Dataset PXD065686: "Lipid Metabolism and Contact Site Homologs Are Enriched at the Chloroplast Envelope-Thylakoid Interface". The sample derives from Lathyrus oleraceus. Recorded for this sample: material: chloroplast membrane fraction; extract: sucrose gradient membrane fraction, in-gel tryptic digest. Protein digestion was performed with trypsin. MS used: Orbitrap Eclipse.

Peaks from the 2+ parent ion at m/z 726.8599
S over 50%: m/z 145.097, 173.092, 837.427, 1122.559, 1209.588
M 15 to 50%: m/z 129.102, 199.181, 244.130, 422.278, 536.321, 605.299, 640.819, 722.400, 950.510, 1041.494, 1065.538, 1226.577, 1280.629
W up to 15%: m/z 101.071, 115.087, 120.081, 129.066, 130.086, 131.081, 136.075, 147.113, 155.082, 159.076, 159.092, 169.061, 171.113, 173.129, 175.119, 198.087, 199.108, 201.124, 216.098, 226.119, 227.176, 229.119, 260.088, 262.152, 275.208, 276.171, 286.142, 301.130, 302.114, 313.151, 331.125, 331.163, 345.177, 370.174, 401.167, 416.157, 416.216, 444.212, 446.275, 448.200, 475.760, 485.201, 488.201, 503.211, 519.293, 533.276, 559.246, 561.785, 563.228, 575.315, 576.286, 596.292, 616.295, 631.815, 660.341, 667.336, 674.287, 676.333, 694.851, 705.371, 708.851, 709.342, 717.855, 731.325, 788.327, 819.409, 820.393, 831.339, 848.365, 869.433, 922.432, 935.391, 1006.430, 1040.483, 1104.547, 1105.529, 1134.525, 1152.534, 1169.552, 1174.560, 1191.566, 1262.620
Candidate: TAASGDIDWNFKK (confidence 0.99)
Elemental formula: C65H97N17O21
Error: +0.5 ppm
Intensity explained: 77%
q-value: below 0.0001
From protein: Clp R domain-containing protein (KIW84_013161, A0A9D5BJT6)
Observed mass: 1451.705 Da
Residues whose order the peaks leave open: none
Marked peaks: 120.081 = imm(F); 129.102 = y1-H2O; 130.086 = y1-NH3; 131.081 = int(AS-CO); 145.097 = a2; 147.113 = y1; 155.082 = b2-H2O; 159.076 = int(AS); 159.092 = imm(W); 173.092 = b2; 198.087 = int(ASG-H2O); 201.124 = int(DI-CO); 216.098 = int(ASG); 226.119 = b3-H2O; 229.119 = int(DI); 244.130 = b3; 260.088 = int(SGD); 275.208 = y2; 276.171 = int(FK); 286.142 = int(GDI); 301.130 = int(WN); 302.114 = int(DW); 313.151 = b4-H2O; 331.125 = int(ASGD); 331.163 = b4; 370.174 = b5-H2O; 401.167 = int(GDID); 416.157 = int(DWN); 422.278 = y3; 448.200 = int(WNF); 475.760 = y7++; 485.201 = b6-H2O; 503.211 = b6; 519.293 = y4-NH3; 533.276 = y8++; 536.321 = y4; 561.785 = y9++; 563.228 = int(DWNF); 596.292 = y10-H2O++; 605.299 = y10++; 616.295 = b7; 631.815 = y11-H2O++; 640.819 = y11++; 667.336 = y12-H2O++; 676.333 = y12++; 705.371 = y5-NH3; 717.855 = precursor-H2O++; 722.400 = y5; 731.325 = b8; 819.409 = y6-H2O; 820.393 = y6-NH3; 837.427 = y6; 950.510 = y7; 1065.538 = y8; 1104.547 = y9-H2O; 1105.529 = y9-NH3; 1122.559 = y9; 1209.588 = y10; 1262.620 = y11-H2O; 1280.629 = y11